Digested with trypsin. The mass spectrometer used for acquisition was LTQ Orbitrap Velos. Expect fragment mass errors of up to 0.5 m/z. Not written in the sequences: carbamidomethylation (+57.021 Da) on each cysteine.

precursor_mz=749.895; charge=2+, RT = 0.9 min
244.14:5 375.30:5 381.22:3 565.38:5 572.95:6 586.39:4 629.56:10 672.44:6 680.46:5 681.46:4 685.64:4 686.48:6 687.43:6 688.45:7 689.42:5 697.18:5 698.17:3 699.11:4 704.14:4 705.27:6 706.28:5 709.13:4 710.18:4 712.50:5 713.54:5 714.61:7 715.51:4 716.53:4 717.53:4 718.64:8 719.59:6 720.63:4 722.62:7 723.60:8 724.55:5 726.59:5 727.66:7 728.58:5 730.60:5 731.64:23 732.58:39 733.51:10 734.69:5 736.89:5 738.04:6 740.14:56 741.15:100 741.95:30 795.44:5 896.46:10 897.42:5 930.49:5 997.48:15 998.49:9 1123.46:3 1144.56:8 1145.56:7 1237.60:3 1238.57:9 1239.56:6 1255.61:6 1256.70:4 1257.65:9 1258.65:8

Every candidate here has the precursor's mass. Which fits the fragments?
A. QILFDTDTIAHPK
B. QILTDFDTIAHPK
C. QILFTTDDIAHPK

Selected: C, QILFTTDDIAHPK. In terms of matched b and y ions, the counts are 11 for A, 10 for B and 14 for C.

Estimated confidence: 0.99
Ions assigned:
244.14: y2
381.22: y3
565.38: y5
680.46: y6
795.44: y7
896.46: y8
997.48: y9
1144.56: y10
1257.65: y11
629.56: y11++
1255.61: b11
586.39: b5-NH3
1237.60: b11-H2O
1238.57: b11-NH3
741.15: precursor-H2O++
897.42: y8 M+1
998.49: y9 M+1
1145.56: y10 M+1
1256.70: b11 M+1
1258.65: y11 M+1